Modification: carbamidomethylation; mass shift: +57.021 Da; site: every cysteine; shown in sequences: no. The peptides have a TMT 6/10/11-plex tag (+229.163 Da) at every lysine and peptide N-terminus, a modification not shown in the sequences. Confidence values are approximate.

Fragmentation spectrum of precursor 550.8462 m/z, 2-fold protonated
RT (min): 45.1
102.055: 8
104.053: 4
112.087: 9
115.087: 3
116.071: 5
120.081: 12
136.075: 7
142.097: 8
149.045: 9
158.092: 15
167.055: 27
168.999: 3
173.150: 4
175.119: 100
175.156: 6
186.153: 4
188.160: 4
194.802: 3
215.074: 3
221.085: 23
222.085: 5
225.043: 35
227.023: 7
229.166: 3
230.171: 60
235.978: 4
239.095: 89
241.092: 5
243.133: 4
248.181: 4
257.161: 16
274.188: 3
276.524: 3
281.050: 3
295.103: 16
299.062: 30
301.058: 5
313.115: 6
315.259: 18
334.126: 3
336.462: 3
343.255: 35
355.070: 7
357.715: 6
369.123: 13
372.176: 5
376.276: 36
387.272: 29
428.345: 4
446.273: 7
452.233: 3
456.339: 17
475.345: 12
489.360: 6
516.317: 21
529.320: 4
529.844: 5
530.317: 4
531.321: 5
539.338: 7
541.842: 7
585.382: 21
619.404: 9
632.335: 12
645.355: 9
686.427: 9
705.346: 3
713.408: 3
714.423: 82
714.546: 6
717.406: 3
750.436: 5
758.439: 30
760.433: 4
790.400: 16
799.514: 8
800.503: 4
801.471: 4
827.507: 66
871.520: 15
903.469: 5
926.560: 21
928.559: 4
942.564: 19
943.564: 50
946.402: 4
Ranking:
  LLEELVR (confident, 99%)
Mods: only the fixed ones; Theoretical neutral mass: 1099.6804 Da; Precursor error: -2.3 ppm; Bond coverage: 6 of 6; Protein: Mitogen-activated protein kinase kinase kinase 5 (Map3k5, O35099); Protein's organism: Mus musculus; Precursor neutral mass: 1099.678 Da; Order not shown by the fragments: none
Assigned peaks: [(175.119, "y1"), (714.423, "b4"), (827.507, "b5"), (230.171, "tag ion"), (343.255, "b1"), (758.439, "y6"), (387.272, "y3"), (585.382, "b3"), (516.317, "y4"), (315.259, "a1"), (456.339, "b2"), (257.161, "y2-NH3"), (158.092, "y1-NH3"), (686.427, "a4"), (645.355, "y5"), (112.087, "imm. R-NH3"), (102.055, "imm. E"), (799.514, "a5"), (541.842, "prec-H2O^2"), (372.176, "int. LEE"), (243.133, "int. LE"), (428.345, "a2"), (274.188, "y2")]

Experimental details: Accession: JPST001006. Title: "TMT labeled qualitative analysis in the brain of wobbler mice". Organism: Mus musculus. Sample details: material: brain; tmt mix: wobbler and wild type; fraction: 12. enzyme=trypsin. Which instrument? Q Exactive.